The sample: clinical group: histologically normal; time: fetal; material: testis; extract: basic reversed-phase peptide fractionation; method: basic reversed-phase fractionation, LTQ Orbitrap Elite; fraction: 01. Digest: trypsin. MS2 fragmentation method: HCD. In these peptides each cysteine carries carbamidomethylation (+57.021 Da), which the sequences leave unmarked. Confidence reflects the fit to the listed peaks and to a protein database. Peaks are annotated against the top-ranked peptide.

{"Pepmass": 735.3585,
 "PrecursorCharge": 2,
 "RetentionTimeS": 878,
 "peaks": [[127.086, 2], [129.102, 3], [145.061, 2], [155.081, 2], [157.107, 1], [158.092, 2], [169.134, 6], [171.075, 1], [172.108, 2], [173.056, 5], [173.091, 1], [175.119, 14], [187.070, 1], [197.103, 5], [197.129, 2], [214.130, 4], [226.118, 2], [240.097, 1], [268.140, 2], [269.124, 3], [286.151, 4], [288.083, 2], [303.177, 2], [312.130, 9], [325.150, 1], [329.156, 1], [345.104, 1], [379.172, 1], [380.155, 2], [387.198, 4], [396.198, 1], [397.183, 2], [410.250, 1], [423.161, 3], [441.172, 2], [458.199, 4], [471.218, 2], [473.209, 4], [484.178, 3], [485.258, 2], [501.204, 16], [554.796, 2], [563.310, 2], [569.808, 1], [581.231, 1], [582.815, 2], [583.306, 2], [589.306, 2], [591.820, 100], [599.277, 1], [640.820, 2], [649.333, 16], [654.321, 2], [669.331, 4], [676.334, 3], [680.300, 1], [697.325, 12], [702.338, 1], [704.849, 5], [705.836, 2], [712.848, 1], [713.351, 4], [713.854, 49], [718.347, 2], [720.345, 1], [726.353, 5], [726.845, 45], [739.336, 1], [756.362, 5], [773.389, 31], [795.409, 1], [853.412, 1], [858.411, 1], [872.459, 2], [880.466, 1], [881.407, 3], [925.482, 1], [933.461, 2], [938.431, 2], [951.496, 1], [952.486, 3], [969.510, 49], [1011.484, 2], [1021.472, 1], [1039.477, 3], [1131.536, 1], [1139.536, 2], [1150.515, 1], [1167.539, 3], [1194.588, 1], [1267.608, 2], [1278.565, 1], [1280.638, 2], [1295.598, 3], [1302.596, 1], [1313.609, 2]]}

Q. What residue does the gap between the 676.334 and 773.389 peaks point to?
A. A residue mass of 97.053, that of proline (P), matches the observed gap of 97.055.

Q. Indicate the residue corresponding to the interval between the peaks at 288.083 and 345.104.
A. The peaks are 57.021 apart, matching glycine (G) with residue mass 57.021.

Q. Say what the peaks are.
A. 175.119 -> y1+, 303.177 -> y2+, 589.306 -> y5+, 676.334 -> y6+, 773.389 -> y7+, 387.198 -> y7++, 872.459 -> y8+, 969.510 -> y9+, 485.258 -> y9++, 563.310 -> y10++, 591.820 -> y11++, 649.333 -> y12++, 173.056 -> b1+, 288.083 -> b2+, 345.104 -> b3+, 501.204 -> b4+, 697.325 -> b6+, 881.407 -> b8+, 938.431 -> b9+, 1039.477 -> b10+, 1167.539 -> b11+, 1295.598 -> b12+, 157.107 -> y1-H2O+, 158.092 -> y1-NH3+, 286.151 -> y2-NH3+, 756.362 -> y7-NH3+, 951.496 -> y9-H2O+, 952.486 -> y9-NH3+, 554.796 -> y10-NH3++, 582.815 -> y11-H2O++, 583.306 -> y11-NH3++, 1280.638 -> y12-NH3+, 640.820 -> y12-NH3++, 484.178 -> b4-NH3+, 581.231 -> b5-NH3+, 680.300 -> b6-NH3+, 1021.472 -> b10-H2O+, 1150.515 -> b11-NH3+, 1278.565 -> b12-NH3+, 145.061 -> a1+, 473.209 -> a4+, 669.331 -> a6+, 853.412 -> a8+, 1011.484 -> a10+, 1139.536 -> a11+, 1267.608 -> a12+, 726.353 -> precursor-H2O++, 726.845 -> precursor-NH3++, 169.134 -> PV-CO internal, 197.129 -> PV internal, 214.130 -> GR internal, 329.156 -> DGR internal, 410.250 -> GRPV internal, 471.218 -> PSGTQ internal, 599.277 -> PSGTQQ internal

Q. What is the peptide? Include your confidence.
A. [Carbamyl]-EDGRPVPSGTQQR (99%)

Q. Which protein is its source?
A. Basement membrane-specific heparan sulfate proteoglycan core protein (HSPG2, P98160), residues 1713 to 1725.

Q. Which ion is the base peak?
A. Peak m/z 591.820 -> y11++: the last 11 residues (GRPVPSGTQQR), charge 2+.

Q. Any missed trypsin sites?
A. No missed cleavages.

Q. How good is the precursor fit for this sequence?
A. Calculation gives m/z 735.3582, hence an error of +0.4 ppm.